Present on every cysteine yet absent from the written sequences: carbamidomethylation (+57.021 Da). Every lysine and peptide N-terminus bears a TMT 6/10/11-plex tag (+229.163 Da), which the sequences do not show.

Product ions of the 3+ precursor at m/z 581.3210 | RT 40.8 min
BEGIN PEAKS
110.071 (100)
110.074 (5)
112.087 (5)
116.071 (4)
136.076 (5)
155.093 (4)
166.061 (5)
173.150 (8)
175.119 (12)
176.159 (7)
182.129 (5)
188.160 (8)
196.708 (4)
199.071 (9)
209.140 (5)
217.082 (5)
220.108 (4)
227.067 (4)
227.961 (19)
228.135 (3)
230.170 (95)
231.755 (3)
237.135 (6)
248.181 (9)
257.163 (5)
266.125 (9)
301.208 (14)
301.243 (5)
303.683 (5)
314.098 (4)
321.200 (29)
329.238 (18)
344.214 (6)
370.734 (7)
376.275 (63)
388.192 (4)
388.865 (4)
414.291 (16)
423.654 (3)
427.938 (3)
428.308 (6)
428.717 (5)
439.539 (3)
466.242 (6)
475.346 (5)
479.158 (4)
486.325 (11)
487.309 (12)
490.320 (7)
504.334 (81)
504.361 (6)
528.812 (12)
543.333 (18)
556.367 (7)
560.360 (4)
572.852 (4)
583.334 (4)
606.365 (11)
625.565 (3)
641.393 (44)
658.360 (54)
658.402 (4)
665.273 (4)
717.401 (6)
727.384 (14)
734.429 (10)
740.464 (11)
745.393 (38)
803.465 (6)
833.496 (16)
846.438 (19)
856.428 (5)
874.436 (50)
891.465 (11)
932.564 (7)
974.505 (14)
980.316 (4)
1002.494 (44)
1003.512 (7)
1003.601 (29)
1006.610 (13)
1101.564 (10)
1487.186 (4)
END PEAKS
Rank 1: ALEDSEQVHQK
Estimated confidence: confident
Could also be: -
Mods: only the fixed ones
Precursor error: -0.0 ppm
Cleavages seen: 10 of 10
Protein's organism: Drosophila melanogaster
Peaks accounted for: 110.071 imm(H) | 199.071 int SE-18 | 209.140 int VH-28 | 217.082 int SE | 228.135 int QV | 230.170 cleaved tag | 237.135 int VH | 266.125 int HQ | 301.208 b1 | 321.200 y3^2+ | 370.734 y4^2+ | 376.275 y1 | 414.291 b2 | 486.325 y2-18 | 487.309 y2-17 | 504.334 y2 | 543.333 b3 | 641.393 y3 | 658.360 b4 | 717.401 a5 | 727.384 b5-18 | 740.464 y4 | 745.393 b5 | 846.438 a6 | 856.428 b6-18 | 874.436 b6 | 974.505 a7 | 1002.494 b7 | 1101.564 b8

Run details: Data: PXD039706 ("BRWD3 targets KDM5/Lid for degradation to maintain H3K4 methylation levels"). Organism(s): Drosophila melanogaster. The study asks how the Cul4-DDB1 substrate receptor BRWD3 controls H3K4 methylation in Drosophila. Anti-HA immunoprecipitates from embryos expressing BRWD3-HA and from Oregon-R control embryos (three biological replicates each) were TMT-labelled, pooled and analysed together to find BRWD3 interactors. Sample details: material: embryos; time: 18-24 h after egg laying; extract: anti-HA immunoprecipitation; mixed conditions: BRWD3-HA IP and Oregon-R control IP, 3 replicates each. Enzyme: trypsin. MS instrument: Orbitrap Fusion | fragmentation: HCD.